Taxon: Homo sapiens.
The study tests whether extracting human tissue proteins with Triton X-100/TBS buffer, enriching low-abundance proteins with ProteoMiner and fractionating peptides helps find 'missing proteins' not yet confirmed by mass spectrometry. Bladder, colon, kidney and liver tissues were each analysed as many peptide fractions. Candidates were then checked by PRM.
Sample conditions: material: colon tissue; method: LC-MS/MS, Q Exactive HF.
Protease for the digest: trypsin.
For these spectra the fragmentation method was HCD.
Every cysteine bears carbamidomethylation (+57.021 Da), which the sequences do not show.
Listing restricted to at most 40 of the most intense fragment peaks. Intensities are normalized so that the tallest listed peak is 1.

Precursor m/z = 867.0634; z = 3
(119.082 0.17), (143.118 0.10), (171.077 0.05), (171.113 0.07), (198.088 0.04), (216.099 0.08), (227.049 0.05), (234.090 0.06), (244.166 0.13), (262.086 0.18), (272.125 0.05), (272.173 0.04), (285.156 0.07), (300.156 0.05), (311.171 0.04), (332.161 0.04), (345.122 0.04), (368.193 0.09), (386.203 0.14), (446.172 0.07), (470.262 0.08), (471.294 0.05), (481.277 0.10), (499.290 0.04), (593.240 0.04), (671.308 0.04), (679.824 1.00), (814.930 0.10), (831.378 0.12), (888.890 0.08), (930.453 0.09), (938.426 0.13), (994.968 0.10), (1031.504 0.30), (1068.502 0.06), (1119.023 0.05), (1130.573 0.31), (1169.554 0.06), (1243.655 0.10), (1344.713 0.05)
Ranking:
* TCTTFIVDSTDPGGTLCQCGRPR | 90%
Modified residues: only the fixed ones; Monoisotopic mass: 2598.1625 Da; Mass error: +2.3 ppm; Share of listed intensity explained: 49%; Protein: Transient receptor potential cation channel subfamily M member 4 (TRPM4, Q8TD43); Protein positions: 19-41; Measured neutral mass: 2598.168 Da; Order not fixed by the main ion series: T1-C2, I6-V7, S9-D11, P12-R21, P22-R23
Labelled peaks: 198.088 is GGT-H2O internal, 216.099 is GGT internal, 234.090 is a2, 262.086 is b2, 272.173 is y2, 345.122 is b3-H2O, 446.172 is b4-H2O, 593.240 is b5-H2O, 671.308 is y12-NH3(2+), 679.824 is y12(2+), 831.378 is y15(2+), 888.890 is y16(2+), 938.426 is b8, 994.968 is y18(2+), 1068.502 is y19(2+), 1119.023 is y20(2+), 1169.554 is y21(2+)